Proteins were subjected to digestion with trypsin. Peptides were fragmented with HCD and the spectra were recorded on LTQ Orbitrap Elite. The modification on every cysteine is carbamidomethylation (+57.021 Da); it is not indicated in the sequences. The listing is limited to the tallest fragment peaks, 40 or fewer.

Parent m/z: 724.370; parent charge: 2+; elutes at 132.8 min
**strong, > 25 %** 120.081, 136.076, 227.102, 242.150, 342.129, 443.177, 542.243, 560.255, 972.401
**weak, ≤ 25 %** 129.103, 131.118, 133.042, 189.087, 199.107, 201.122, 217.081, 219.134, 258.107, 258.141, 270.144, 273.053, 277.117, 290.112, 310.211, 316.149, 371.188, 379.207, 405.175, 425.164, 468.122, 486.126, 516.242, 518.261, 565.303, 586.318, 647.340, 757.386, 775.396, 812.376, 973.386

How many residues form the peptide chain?
It has 13 residues.

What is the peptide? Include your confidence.
IQEFLSGLPEDTV (confident)

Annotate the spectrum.
ion	m/z
Imm-F	120.081
y2-H2O	201.122
y2	219.134
b2	242.150
y3-H2O	316.149
PED internal	342.129
b3	371.188
QEF internal	405.175
PEDT internal	443.177
b4	518.261
y5-H2O	542.243
y5	560.255
b7-H2O	757.386
b7	775.396

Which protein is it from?
Alpha-2-antiplasmin (SERPINF2, P08697), residues 216 to 228.

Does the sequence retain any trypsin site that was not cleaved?
No missed sites.

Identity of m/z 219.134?
The peak at m/z 219.134 comes from y2, that is, the last 2 residues (TV), charge 1+.

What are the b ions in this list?
b2, b3, b4 and b7.